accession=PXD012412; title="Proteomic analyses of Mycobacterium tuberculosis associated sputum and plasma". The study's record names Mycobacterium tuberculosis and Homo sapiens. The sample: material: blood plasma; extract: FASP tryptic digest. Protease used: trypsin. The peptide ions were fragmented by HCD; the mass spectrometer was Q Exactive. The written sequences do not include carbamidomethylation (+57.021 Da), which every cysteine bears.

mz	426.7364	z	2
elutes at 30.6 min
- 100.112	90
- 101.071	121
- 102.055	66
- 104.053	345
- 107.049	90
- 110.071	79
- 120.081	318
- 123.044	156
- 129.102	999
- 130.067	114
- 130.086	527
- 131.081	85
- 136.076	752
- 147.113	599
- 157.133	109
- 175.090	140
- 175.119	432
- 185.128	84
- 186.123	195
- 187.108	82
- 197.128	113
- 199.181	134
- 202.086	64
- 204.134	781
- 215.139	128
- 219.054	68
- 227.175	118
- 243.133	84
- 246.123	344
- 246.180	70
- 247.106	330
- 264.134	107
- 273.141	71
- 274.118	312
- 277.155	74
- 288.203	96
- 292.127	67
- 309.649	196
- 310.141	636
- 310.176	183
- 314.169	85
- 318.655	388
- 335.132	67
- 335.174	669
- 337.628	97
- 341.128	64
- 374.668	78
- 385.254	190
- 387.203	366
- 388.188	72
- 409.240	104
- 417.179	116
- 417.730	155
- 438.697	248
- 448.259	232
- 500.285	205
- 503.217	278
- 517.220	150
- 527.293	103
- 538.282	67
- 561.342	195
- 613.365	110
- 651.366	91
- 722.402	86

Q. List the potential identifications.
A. QYLIMGK
Estimated probability: 0.99

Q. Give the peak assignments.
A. y1-H2O 129.10; y2 204.13; imm Y 136.08; y3 335.17; y1 147.11; y1-NH3 130.09; b3-H2O 387.20; imm M 104.05; b2-H2O 274.12; y4 448.26; b4-H2O 500.29; y5 561.34; y2-H2O 186.12; parent-H2O^2 417.73; internal LI-CO 199.18; a1 101.07; internal LI 227.18; a2 264.13; y2-NH3 187.11; internal YL 277.16; b3-NH3 388.19; b2 292.13

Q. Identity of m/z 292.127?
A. Identity of m/z 292.127: b2 - the first 2 residues (QY), charge 1+.

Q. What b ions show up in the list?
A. b2.